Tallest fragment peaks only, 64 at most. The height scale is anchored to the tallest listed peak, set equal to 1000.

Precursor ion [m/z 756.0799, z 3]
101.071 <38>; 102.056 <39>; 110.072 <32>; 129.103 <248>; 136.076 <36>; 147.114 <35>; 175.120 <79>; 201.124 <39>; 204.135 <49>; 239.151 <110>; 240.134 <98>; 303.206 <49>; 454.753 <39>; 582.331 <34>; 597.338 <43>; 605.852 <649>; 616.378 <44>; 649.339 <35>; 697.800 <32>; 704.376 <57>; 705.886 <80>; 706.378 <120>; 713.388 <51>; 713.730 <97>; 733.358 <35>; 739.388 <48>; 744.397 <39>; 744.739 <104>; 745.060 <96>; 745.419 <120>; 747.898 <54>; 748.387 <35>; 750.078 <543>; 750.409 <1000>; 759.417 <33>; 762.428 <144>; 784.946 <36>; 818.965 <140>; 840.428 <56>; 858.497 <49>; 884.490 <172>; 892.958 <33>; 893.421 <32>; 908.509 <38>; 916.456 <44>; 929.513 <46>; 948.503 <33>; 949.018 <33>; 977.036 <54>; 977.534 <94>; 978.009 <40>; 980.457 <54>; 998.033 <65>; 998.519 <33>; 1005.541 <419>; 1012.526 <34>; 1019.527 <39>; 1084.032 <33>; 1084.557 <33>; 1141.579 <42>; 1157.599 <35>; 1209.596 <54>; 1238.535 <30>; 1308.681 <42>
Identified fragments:
101.071 → a_1
102.056 → E immonium
175.120 → y_1
239.151 → b_2-H2O
240.134 → b_2-NH3
649.339 → y_11++
704.376 → y_6
705.886 → y_12++
750.078 → prec-H2O+++
750.409 → prec-NH3+++
762.428 → y_13++
818.965 → y_14++
884.490 → y_15++
916.456 → y_8
948.503 → y_16++
977.036 → y_17++
977.534 → y_17++ isotope
1005.541 → y_18++
1141.579 → y_10
ID: QKGGQMLILRPQPDVAEVMR (0.99)
Molecular formula: C97H168N30O28S2
Mass error: +4.1 ppm
Share of listed intensity explained: 52%
Cleavages seen: 12 of 19
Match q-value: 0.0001
Source protein: Anti-sigma factor antagonist (SAMN02745219_03303, A0A1M6M1U2)
Location: 68-87
Precursor neutral mass: 2265.218 Da

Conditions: Sample organism: Desulfofundulus sp. TPOSR. The sample: strain: TPOSR (DSM 110707); genome: GCF_011393055.1; material: cells; treatment: lactate (20 mM) as electron donor; time: mid-exponential phase. Digested with trypsin. The mass spectrometer used was Orbitrap Exploris 480, with HCD as the fragmentation method.